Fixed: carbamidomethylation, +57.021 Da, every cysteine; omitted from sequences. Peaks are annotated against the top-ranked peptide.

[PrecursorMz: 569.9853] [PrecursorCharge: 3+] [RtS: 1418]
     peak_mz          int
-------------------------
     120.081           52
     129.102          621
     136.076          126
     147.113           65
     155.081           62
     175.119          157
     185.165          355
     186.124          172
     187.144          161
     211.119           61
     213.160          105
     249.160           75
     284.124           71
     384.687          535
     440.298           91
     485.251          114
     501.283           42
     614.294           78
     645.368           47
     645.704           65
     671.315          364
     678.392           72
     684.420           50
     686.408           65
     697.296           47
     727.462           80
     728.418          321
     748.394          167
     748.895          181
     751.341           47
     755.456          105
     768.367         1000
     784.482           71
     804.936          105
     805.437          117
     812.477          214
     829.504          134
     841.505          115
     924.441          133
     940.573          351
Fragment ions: 175.119 (y1 +R), 485.251 (y3 +FY), 614.294 (y4 +E), 671.315 (y5 +G), 768.367 (y6 +P), 384.687 (y6^2+), 748.394 (y13^2+), 804.936 (y14^2+ +I), 213.160 (b2 +VI), 440.298 (b4 +AR), 684.420 (b6 +PF), 755.456 (b7 +A), 812.477 (b8 +G), 940.573 (b9 +K), 751.341 (y6-NH3), 185.165 (a2), 727.462 (a7), 784.482 (a8), 155.081 (internal-PG), 186.124 (internal-GK), 284.124 (internal-PGE), 501.283 (internal-PFAGK), 120.081 (immonium F), 136.076 (immonium Y), 748.895 (y13^2+ isotope), 805.437 (y14^2+ isotope)
First choice: VIARPFAGKPGEFYR (high, 99%)
Mods: none | Elemental formula: C81H122N22O19 | Precursor mass error: +4.9 ppm | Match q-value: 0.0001 | Source protein: Phosphopentomutase (deoB, B5Y8P0) | Position in protein: 192-206 | Taxon: Coprothermobacter proteolyticus

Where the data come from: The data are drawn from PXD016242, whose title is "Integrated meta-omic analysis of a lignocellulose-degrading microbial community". Proteins were proteolysed with trypsin. Acquisition: HCD on Q Exactive.